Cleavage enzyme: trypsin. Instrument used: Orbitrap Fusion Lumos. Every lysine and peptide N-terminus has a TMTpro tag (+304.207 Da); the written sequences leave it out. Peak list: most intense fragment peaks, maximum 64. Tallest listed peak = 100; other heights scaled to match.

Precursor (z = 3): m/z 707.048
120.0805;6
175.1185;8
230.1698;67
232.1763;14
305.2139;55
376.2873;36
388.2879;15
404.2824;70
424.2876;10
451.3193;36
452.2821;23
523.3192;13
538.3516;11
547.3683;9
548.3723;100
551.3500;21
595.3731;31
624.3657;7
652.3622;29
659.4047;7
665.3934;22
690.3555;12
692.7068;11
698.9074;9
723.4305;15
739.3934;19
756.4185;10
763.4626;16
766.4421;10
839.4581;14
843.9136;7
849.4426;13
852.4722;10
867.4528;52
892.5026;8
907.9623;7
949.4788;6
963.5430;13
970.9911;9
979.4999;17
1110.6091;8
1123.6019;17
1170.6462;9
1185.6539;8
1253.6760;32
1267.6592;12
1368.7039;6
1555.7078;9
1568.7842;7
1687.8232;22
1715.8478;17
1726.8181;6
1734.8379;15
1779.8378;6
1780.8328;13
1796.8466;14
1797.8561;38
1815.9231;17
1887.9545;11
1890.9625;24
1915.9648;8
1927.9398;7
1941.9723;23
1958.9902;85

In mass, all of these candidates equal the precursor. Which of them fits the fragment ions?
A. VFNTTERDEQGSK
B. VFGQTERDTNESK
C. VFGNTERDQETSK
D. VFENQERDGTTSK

Final answer: A, VFNTTERDEQGSK.

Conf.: 0.99
Fragment annotation: 451.3193 (y1) | 538.3516 (y2) | 595.3731 (y3) | 723.4305 (y4) | 852.4722 (y5) | 1123.6019 (y7) | 1568.7842 (y11) | 1715.8478 (y12) | 404.2824 (b1) | 551.3500 (b2) | 665.3934 (b3) | 766.4421 (b4) | 1267.6592 (b8) | 979.4999 (b6-NH3) | 376.2873 (a1) | 120.0805 (Imm-F) | 305.2139 (whole tag)